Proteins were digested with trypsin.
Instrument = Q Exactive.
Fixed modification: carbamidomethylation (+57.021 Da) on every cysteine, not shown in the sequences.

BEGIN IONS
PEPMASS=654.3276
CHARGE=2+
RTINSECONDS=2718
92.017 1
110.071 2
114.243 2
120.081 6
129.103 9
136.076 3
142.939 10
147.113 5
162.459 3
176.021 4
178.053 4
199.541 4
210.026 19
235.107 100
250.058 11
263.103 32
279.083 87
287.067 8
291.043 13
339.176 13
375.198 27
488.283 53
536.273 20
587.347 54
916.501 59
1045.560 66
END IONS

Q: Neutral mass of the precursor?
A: 1306.641 Da, which is the difference m/z − 1.00728 multiplied by 2.

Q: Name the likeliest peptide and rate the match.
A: DFETDIVLGGNK
Assignment confidence: 99%

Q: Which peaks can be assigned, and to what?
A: 235.107 a2; 1045.560 y10; 916.501 y9; 587.347 y6; 488.283 y5; 263.103 b2; 375.198 y4; 129.103 y1-H2O; 120.081 immonium F; 147.113 y1